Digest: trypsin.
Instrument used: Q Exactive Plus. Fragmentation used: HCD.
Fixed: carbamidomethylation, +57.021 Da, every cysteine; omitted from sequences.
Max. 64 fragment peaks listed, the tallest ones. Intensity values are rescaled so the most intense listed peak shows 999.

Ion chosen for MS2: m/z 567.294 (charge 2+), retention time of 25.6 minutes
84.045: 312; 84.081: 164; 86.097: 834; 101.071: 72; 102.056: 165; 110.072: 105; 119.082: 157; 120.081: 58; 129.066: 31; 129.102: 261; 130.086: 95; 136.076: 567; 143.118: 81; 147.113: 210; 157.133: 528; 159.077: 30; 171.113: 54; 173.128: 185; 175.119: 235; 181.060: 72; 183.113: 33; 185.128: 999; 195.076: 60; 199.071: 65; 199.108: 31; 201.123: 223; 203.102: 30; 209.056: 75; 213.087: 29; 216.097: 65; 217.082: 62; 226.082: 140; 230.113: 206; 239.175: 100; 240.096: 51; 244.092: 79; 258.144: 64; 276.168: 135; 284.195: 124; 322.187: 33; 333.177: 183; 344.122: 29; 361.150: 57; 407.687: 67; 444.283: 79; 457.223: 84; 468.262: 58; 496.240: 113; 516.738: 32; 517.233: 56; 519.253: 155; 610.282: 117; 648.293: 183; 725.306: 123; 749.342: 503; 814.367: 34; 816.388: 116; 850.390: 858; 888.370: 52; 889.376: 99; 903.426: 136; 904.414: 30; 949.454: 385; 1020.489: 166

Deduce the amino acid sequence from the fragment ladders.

Precursor m/z 567.294, charge 2+, neutral mass 1132.573 Da.

y series, read from the C-terminus, beginning at water plus a proton (19.018):
y1 175.119: +156.101 = R
y2 276.168: +101.049 = T
y4 519.253: +243.085 = possibly D + Q, or E + N, or G + W (order not shown)
y5 648.293: +129.040 = E
y6 749.342: +101.049 = T
y7 850.390: +101.048 = T
y8 949.454: +99.064 = V
y9 1020.489: +71.035 = A
Intact peptide (MH+) less the final y ion: 113.09 = L/I

b series, reading in from the N-terminus, initial value a proton (1.007):
b2 185.128: +184.121 = possibly A + L/I (order not shown)
b3 284.195: +99.067 = V

These steps get as far as LAVTTE(243.085 Da)TR, leaving the gaps open. Leu and Ile weigh the same, so both are written L.

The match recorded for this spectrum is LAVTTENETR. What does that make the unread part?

- NE: calculated 243.086, observed 243.085
Its calculated mass is 1132.572 Da, and the precursor gives 1132.573.

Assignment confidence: almost certain
Peak labels: 175.119 = y1; 276.168 = y2; 519.253 = y4; 648.293 = y5; 749.342 = y6; 850.390 = y7; 949.454 = y8; 1020.489 = y9; 185.128 = b2; 284.195 = b3; 157.133 = a2; 143.118 = AV-CO internal; 171.113 = AV internal; 173.128 = VT-CO internal; 183.113 = VT-H2O internal; 201.123 = VT internal; 203.102 = TT internal; 216.097 = EN-CO internal; 226.082 = EN-H2O internal; 244.092 = EN internal; 84.045 = imm E-H2O; 86.097 = imm L/I; 102.056 = imm E